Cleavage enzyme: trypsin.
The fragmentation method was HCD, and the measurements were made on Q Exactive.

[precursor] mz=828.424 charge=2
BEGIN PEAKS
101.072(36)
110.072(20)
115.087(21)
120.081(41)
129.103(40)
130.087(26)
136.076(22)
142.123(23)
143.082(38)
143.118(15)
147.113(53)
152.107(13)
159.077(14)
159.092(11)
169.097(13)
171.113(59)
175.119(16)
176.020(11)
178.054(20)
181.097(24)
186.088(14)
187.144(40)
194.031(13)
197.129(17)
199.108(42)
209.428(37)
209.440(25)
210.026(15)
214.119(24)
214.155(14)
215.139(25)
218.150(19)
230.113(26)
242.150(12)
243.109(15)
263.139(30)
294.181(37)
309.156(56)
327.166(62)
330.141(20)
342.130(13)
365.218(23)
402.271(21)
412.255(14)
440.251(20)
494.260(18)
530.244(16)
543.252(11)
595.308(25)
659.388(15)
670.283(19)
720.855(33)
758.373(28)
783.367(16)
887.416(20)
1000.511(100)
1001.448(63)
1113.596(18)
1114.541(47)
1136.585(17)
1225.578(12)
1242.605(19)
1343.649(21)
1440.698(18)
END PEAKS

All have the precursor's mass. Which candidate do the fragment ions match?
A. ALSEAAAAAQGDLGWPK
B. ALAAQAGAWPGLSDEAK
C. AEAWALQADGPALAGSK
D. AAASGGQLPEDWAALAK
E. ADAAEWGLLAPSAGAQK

Answer: D

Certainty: confident
Fragment annotation: 101.072 (imm(Q)) | 115.087 (a2) | 129.103 (y1-H2O) | 130.087 (y1-NH3) | 143.082 (b2) | 147.113 (y1) | 159.092 (imm(W)) | 214.119 (b3) | 218.150 (y2) | 230.113 (int AAS) | 243.109 (int GGQ) | 330.141 (int SGGQ) | 342.130 (int PED) | 402.271 (y4) | 543.252 (b7) | 659.388 (y6) | 670.283 (int PEDWAA) | 1000.511 (y9) | 1113.596 (y10)
Probable second peptide in the scan: LTPTQINEYTEAFK/2 at m/z 827.92, with 215.139 (b2) | 294.181 (y2) | 365.218 (y3) | 494.260 (y4) | 595.308 (y5) | 758.373 (y6) | 887.416 (y7) | 1114.541 (y9) | 1242.605 (y10) | 1343.649 (y11) | 1440.698 (y12)